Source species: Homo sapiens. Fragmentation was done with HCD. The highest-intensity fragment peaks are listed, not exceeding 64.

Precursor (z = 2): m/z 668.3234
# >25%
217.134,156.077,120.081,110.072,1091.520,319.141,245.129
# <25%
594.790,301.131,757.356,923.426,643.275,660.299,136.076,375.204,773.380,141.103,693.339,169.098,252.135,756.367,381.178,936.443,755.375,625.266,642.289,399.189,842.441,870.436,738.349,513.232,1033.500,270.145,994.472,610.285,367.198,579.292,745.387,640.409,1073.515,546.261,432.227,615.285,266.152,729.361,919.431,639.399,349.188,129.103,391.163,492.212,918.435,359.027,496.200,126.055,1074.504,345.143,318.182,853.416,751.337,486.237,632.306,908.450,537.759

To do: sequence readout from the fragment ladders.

Precursor (2+) at m/z 668.3234: neutral mass 1334.632 Da.

In the y series, reading runs from the C-terminus and begins at water plus a proton (19.018):
y1 156.077: +137.059 = H
y2 319.141: +163.064 = Y
y3 432.227: +113.086 = L/I
y4 579.292: +147.065 = F
y5 693.339: +114.047 = N
y7 923.426: +230.087 = possibly E + T
y8 994.472: +71.046 = A
y9 1091.520: +97.048 = P
From the final y ion to the whole peptide (MH+): 244.12 = possibly F + P, or L/I + M

For the b series, read from the N-terminus and start from a proton (1.007):
b2 245.129: +244.122 = possibly F + P, or L/I + M
b ion 757.356: +512.227 = an unresolved gap

Partial sequence: <gap 244.122>PA<gap 230.087>NFLYH. Each L may be isoleucine.

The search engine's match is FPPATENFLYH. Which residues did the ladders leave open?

Gap 244.122 -> FP (244.121)
Gap 230.087 -> TE (230.090)
Calculated mass 1334.630 Da; observed 1334.632 Da.

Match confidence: 99%
Annotation:
y1	156.077
y2	319.141
y3	432.227
y4	579.292
y5	693.339
y7	923.426
y8	994.472
y9	1091.520
y9++	546.261
y10++	594.790
b2	245.129
b7	757.356
y2-H2O	301.131
y9-H2O	1073.515
a2	217.134
a7	729.361
PA-CO internal	141.103
PA internal	169.098
PAT-H2O internal	252.135
PPA internal	266.152
PAT internal	270.145
TEN internal	345.143
PPAT internal	367.198
NFL internal	375.204
ENF internal	391.163
PATE internal	399.189
TENF internal	492.212
PATEN internal	513.232
PPATEN internal	610.285
PATENF internal	660.299
imm(H)	110.072
imm(F)	120.081
imm(Y)	136.076